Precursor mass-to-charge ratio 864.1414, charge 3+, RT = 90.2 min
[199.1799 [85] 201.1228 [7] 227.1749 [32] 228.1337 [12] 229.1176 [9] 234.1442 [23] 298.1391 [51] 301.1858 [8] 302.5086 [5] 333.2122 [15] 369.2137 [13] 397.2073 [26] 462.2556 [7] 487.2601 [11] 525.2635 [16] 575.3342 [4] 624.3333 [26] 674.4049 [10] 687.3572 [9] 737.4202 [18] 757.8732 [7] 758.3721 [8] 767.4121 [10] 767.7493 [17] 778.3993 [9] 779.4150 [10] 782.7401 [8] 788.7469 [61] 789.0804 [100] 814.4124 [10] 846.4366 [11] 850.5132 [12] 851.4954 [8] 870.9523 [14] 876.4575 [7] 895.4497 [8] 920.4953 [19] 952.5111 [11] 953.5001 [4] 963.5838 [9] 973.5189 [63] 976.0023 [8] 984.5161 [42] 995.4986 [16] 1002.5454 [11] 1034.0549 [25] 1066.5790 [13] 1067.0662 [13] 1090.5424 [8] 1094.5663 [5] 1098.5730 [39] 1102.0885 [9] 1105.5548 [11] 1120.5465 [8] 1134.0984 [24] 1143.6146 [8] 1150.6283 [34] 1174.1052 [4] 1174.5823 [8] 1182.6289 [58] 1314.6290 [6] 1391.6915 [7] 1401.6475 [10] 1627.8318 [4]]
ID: not identified

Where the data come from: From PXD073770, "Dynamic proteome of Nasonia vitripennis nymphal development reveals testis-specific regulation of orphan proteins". Organism of origin: Nasonia vitripennis. Digestion enzyme: trypsin. Spectra were acquired on Q Exactive HF.